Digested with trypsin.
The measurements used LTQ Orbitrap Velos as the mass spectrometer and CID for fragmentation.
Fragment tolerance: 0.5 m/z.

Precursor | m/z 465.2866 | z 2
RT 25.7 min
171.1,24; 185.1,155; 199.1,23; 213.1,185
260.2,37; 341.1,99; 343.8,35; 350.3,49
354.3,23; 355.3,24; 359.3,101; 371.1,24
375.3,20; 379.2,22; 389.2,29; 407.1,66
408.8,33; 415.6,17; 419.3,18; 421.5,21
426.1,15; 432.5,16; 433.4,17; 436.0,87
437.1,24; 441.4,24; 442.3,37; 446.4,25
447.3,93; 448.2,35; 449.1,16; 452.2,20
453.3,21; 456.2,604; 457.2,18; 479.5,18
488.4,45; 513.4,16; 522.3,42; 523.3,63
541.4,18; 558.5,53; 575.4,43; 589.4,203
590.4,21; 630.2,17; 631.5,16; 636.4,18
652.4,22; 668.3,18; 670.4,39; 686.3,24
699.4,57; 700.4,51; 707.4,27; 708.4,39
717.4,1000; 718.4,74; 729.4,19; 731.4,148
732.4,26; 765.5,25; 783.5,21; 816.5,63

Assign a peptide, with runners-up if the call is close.
1. IVQTVELK 99%

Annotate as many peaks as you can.
a2+ = 185.1; b2+ = 213.1; y2+ = 260.2; b3+ = 341.1; y6++ = 359.3; y3+ = 389.2; y7++ = 408.8; b4+ = 442.3; precursor-H2O++ = 456.2; y4+ = 488.4; b5-H2O+ = 523.3; y5+ = 589.4; y5+ 13C = 590.4; b6-H2O+ = 652.4; b6+ = 670.4; y6-H2O+ = 699.4; y6+ = 717.4; y6+ 13C = 718.4; b7-H2O+ = 765.5; b7+ = 783.5; y7+ = 816.5

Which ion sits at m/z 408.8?
That peak, m/z 408.8, is y7++: the last 7 residues (VQTVELK), charge 2+.

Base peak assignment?
The signal at m/z 717.4 is annotated y6+: the last 6 residues (QTVELK), charge 1+.

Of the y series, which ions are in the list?
y2, y3, y4, y5, y6 and y7.

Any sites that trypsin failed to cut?
Missed cleavages: none.